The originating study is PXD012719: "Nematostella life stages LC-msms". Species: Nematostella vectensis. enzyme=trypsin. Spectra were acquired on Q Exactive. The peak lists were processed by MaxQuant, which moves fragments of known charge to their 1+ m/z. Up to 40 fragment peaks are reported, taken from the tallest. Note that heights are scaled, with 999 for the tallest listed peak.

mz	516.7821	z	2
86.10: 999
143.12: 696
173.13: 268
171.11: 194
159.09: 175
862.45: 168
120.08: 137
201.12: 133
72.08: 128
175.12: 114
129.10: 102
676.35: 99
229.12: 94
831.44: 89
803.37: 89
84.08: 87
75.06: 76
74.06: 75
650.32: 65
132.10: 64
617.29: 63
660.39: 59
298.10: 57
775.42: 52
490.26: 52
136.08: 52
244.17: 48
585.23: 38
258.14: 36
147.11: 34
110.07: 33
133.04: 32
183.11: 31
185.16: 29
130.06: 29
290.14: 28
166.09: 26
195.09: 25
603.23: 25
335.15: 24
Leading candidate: GISDVETLAK
Certainty: about even, 60%
Competing matches: none
Peak assignments: 86.10 (immonium L/I), 143.12 (a2), 171.11 (b2), 862.45 (y8), 201.12 (y2-NH3), 72.08 (immonium V), 129.10 (y1-H2O), 229.12 (internal-VE), 84.08 (immonium K-NH3), 74.06 (immonium T), 660.39 (y6), 775.42 (y7), 258.14 (b3), 147.11 (y1)